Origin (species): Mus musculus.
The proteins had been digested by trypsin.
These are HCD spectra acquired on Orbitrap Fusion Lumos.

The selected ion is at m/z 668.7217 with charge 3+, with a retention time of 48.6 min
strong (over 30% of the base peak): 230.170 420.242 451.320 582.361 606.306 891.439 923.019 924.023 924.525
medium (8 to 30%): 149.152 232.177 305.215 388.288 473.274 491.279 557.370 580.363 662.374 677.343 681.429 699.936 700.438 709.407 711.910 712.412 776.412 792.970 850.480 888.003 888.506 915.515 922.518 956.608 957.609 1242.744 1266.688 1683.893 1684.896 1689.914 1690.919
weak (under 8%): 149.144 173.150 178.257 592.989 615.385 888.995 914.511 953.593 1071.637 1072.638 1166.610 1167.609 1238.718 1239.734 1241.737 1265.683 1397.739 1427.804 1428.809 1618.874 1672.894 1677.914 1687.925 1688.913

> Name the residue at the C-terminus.
Lysine, symbol K.

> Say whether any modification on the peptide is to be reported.
The answer is yes: a TMTpro tag on the N-terminus, a TMTpro tag on K7 and a TMTpro tag on K10.

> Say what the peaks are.
  451.320 y1 +K[TMTpro]
  582.361 y2 +M
  681.429 y3 +V
  557.370 y4^2+ +K[TMTpro]
  699.936 y7^2+ +AVD
  792.970 y9^2+ +AD
  420.242 b1 +[TMTpro]-D
  491.279 b2 +A
  606.306 b3 +D
  677.343 b4 +A
  776.412 b5 +V
  891.439 b6 +D
  662.374 b7^2+ +K[TMTpro]
  711.910 b8^2+ +V
  305.215 whole tag
  700.438 y7^2+ M+1
  712.412 b8^2+ M+1

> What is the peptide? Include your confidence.
[TMTpro]-DADAVDK[TMTpro]VMK[TMTpro]
Confidence: 90%

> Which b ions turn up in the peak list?
b1, b2, b3, b4, b5, b6, b7 and b8.

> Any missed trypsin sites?
1 (after K7).

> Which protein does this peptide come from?
Protein S100-A1 (S100a1, P56565), residues 51 to 60.